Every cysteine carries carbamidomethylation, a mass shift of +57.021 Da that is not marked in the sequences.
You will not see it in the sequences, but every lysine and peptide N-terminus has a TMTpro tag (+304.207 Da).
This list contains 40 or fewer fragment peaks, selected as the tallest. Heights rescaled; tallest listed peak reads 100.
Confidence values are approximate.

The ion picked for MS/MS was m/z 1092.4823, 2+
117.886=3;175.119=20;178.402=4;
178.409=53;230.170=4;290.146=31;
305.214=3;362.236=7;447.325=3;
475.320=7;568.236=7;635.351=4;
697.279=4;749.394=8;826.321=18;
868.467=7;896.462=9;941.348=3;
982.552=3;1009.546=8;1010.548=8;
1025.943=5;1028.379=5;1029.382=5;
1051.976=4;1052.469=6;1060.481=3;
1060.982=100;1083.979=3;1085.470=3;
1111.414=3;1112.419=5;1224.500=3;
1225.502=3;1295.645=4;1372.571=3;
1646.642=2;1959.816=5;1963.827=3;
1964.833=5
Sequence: GLCNFLM(ox)SDEEYDDR
Reliability: almost certain
Mods: oxidation on M7
Cleavages seen: 13 of 14
From protein: General transcription factor 3C polypeptide 4 (GTF3C4, Q9UKN8)
Organism: Homo sapiens
Measured neutral mass: 2182.950 Da
What each peak is:
117.886=3 unknown;175.119=20 y1;178.402=4 unknown;
178.409=53 unknown;230.170=4 unknown;290.146=31 y2;
305.214=3 tag ion;362.236=7 b1;447.325=3 a2;
475.320=7 b2;568.236=7 y4;635.351=4 b3;
697.279=4 y5;749.394=8 b4;826.321=18 y6;
868.467=7 a5;896.462=9 b5;941.348=3 y7;
982.552=3 unknown;1009.546=8 b6;1010.548=8 b6 iso1;
1025.943=5 unknown;1028.379=5 y8;1029.382=5 y8 iso1;
1051.976=4 unknown;1052.469=6 unknown;1060.481=3 parent-CH4SO++;
1060.982=100 unknown;1083.979=3 unknown;1085.470=3 unknown;
1111.414=3 y9-CH4SO;1112.419=5 unknown;1224.500=3 y10-CH4SO;
1225.502=3 y10-CH4SO iso1;1295.645=4 unknown;1372.571=3 unknown;
1646.642=2 unknown;1959.816=5 unknown;1963.827=3 unknown;
1964.833=5 unknown

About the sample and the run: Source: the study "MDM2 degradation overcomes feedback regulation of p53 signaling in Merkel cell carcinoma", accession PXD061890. Taxonomy: Homo sapiens. The sample was digested using trypsin. Fragmentation was carried out by HCD, with Orbitrap Fusion Lumos as the instrument.